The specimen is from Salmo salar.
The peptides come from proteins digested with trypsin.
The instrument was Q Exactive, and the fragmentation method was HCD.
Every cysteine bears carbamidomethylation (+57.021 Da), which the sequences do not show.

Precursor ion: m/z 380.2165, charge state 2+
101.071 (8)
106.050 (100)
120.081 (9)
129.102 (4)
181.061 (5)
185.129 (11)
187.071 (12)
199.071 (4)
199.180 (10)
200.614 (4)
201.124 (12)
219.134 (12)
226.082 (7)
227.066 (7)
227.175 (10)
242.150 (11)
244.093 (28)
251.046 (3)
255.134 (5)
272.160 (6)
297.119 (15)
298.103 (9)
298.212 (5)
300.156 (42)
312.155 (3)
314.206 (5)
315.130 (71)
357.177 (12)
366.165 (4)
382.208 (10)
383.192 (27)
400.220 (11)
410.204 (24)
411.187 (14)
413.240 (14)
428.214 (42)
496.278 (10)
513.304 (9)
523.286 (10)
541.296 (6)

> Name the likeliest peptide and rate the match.
QDALLLS
Confidence: 0.99

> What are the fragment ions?
106.050 -> y1+, 315.130 -> b3+, 428.214 -> b4+, 300.156 -> internal DAL, 244.093 -> b2+, 410.204 -> b4-H2O+, 297.119 -> b3-H2O+, 411.187 -> b4-NH3+, 413.240 -> internal DALL, 187.071 -> internal DA, 219.134 -> y2+, 201.124 -> y2-H2O+, 185.129 -> internal AL, 400.220 -> a4+, 227.175 -> internal LL, 523.286 -> b5-H2O+, 199.180 -> internal LL-CO, 298.103 -> b3-NH3+, 513.304 -> a5+, 101.071 -> a1+, 227.066 -> b2-NH3+, 226.082 -> b2-H2O+, 541.296 -> b5+, 298.212 -> internal ALL, 314.206 -> y3-H2O+

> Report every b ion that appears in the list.
b2, b3, b4 and b5.

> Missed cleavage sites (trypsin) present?
Count: 0.